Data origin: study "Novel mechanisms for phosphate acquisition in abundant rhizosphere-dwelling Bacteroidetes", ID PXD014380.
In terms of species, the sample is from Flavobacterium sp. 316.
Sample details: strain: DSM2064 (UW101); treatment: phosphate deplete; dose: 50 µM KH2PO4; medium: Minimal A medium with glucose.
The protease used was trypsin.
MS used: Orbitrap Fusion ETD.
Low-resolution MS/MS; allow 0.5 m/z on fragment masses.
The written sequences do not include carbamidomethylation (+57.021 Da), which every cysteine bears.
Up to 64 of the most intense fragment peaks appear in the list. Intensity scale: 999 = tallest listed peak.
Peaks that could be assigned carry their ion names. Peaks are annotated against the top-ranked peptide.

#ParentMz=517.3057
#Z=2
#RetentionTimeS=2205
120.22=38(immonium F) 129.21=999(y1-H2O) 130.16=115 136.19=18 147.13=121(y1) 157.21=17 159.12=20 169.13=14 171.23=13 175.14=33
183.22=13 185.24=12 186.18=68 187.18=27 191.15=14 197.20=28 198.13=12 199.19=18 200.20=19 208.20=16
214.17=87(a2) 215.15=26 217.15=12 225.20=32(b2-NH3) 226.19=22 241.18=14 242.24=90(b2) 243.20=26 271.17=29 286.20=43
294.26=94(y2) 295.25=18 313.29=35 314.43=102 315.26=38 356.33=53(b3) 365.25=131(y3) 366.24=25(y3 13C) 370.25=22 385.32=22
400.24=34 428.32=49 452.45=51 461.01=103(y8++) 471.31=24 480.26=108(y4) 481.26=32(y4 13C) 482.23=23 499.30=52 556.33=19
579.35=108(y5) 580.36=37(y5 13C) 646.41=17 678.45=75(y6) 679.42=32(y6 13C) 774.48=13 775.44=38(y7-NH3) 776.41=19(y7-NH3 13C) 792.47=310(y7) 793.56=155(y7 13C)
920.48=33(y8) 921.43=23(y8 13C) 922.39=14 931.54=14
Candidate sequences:
  LKNVVDAFK, very high
Modifications: none | Chemical formula: C48H80N12O13 | Theoretical neutral mass: 1032.5968 Da | Precursor error: +0.1 ppm | Bonds covered: 8 of 8 | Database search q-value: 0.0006 | Order taken from the database: none